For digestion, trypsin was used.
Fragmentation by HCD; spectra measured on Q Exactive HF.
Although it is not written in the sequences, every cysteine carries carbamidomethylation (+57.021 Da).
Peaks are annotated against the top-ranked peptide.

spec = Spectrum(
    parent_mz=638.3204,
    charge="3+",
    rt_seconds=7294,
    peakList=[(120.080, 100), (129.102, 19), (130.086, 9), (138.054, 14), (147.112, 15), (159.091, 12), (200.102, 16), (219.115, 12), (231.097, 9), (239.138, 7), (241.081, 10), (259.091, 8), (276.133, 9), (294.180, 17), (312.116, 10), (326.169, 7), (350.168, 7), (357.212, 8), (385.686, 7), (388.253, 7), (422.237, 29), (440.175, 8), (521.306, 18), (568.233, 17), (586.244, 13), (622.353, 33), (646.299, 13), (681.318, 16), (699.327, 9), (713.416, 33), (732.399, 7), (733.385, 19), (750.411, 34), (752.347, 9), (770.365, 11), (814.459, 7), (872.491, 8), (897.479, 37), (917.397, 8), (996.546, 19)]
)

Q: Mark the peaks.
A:
| m/z | ion |
|---|---|
| 147.11 | y1+ |
| 294.18 | y2+ |
| 422.24 | y4+ |
| 521.31 | y5+ |
| 622.35 | y6+ |
| 750.41 | y7+ |
| 897.48 | y8+ |
| 996.55 | y9+ |
| 259.09 | b2+ |
| 586.24 | b5+ |
| 699.33 | b6+ |
| 770.37 | b7+ |
| 917.40 | b8+ |
| 129.10 | y1-H2O+ |
| 130.09 | y1-NH3+ |
| 732.40 | y7-H2O+ |
| 733.39 | y7-NH3+ |
| 241.08 | b2-H2O+ |
| 312.12 | b3-H2O+ |
| 440.18 | b4-H2O+ |
| 568.23 | b5-H2O+ |
| 681.32 | b6-H2O+ |
| 752.35 | b7-H2O+ |
| 231.10 | a2+ |
| 200.10 | internal AQ |
| 276.13 | internal FQ |
| 120.08 | imm F |

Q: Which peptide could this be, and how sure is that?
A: EEAQQLAM[+15.9949]VFQTVGAFK
Probability: 99%

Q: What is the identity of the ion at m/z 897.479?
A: Ion: y8+. m/z: 897.479. Corresponds to the last 8 residues (FQTVGAFK), charge 1+.

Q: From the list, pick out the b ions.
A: b2, b5, b6, b7 and b8.

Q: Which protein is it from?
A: Large ribosomal subunit protein bL9c (RPL9, P25864, Arabidopsis thaliana), residues 112 to 128; it is shared, with other genes numbering 2.